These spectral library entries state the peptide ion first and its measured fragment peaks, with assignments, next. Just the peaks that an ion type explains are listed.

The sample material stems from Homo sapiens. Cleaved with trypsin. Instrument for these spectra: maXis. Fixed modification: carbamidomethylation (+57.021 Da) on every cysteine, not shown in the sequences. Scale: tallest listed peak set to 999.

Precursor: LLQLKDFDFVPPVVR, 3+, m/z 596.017
333.723	12	y6²⁺
355.236	33	b3
378.129	26	internal DFD
468.318	21	b4
470.307	163	y4
567.365	999	y5
666.438	22	y6
711.430	36	b6
813.484	42	y7
841.485	27	b7-NH3
928.528	31	y8
1075.578	32	y9
1219.653	31	b10
Assignment confidence: very strong

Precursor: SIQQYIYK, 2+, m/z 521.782
310.179	54	y2
420.187	82	internal QQY
423.263	261	y3
586.323	286	y4
697.352	124	y5-NH3
714.379	230	y5
825.422	421	y6-NH3
842.440	999	y6
Assignment confidence: very strong

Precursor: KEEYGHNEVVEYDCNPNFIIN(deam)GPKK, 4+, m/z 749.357
507.207	116	internal VEYD
657.389	206	y6
701.863	143	y12²⁺
744.332	181	b6
913.084	108	y23³⁺
950.105	67	b24³⁺
987.409	732	b8
1031.595	66	y9
1058.492	261	a9
1086.489	915	b9
1128.654	999	y10
1185.560	304	b10
1225.670	101	y11-NH3
1314.609	549	b11
1477.679	163	b12
1866.740	239	b15
2077.832	137	b17
2224.919	119	b18
Assignment confidence: strong